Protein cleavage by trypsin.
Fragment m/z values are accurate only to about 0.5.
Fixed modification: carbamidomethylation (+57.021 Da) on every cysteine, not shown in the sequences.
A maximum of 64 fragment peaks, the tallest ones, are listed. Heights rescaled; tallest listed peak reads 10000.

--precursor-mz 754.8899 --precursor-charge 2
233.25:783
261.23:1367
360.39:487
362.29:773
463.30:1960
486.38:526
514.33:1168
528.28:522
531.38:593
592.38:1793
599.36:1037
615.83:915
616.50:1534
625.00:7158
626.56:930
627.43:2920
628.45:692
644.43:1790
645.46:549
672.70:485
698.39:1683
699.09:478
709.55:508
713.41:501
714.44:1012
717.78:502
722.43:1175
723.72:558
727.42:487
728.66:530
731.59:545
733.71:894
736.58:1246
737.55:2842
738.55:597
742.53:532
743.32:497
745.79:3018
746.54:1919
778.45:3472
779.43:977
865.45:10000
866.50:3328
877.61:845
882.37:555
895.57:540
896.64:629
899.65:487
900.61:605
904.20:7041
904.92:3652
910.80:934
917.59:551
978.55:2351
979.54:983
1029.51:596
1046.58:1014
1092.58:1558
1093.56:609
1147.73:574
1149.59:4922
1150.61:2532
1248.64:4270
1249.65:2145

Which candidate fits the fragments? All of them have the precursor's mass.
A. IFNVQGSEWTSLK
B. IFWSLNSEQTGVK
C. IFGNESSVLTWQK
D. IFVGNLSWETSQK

Option D: IFVGNLSWETSQK.

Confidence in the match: firm
Annotation: 233.25: a2, 261.23: b2, 360.39: b3, 362.29: y3, 463.30: y4, 514.33: b5-NH3, 531.38: b5, 592.38: y5, 615.83: y11-H2O++, 625.00: y11++, 627.43: b6-NH3, 628.45: b6-NH3 isotope, 644.43: b6, 645.46: b6 isotope, 698.39: y12++, 713.41: b7-H2O, 714.44: b7-NH3, 731.59: b7, 745.79: p-H2O++, 778.45: y6, 779.43: y6 isotope, 865.45: y7, 866.50: y7 isotope, 899.65: b8-H2O, 900.61: b8-NH3, 917.59: b8, 978.55: y8, 979.54: y8 isotope, 1029.51: b9-NH3, 1046.58: b9, 1092.58: y9, 1093.56: y9 isotope, 1147.73: b10, 1149.59: y10, 1150.61: y10 isotope, 1248.64: y11, 1249.65: y11 isotope